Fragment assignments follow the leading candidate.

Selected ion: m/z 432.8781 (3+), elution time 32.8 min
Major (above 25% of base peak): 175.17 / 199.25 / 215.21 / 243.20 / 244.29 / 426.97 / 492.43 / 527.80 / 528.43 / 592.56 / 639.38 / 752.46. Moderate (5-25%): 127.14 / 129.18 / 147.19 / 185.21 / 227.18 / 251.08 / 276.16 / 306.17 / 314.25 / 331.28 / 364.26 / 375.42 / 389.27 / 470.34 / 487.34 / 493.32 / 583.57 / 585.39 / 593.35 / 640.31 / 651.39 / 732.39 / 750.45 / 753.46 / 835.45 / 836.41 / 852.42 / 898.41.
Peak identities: 175.17 [y1], 331.28 [y2], 487.34 [y4], 244.29 [y4^2+], 375.42 [y6^2+], 852.42 [y7], 492.43 [y8^2+], 527.80 [y9^2+], 592.56 [y10^2+], 243.20 [b2], 314.25 [b3], 470.34 [y4-NH3], 585.39 [y5-NH3], 732.39 [y6-NH3], 835.45 [y7-NH3], 215.21 [a2], 836.41 [y7-NH3 13C]
Shortlist:
1. LEAMCFDGVRR (99%)
Backbone bonds with an ion: 8 of 10 | Observed mass: 1295.612 Da | Stretches of unproven order: F6-D7, G8-V9

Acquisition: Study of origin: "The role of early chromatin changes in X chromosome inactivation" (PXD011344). The biological source of the sample is Mus musculus. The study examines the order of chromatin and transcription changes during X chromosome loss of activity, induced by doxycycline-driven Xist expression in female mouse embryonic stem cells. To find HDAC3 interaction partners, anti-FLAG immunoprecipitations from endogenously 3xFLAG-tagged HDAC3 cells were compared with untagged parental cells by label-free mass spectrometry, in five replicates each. The protein sample was treated with trypsin for digestion. Note that the data were acquired on Orbitrap Fusion with HCD fragmentation. Fragment tolerance: 0.5 m/z.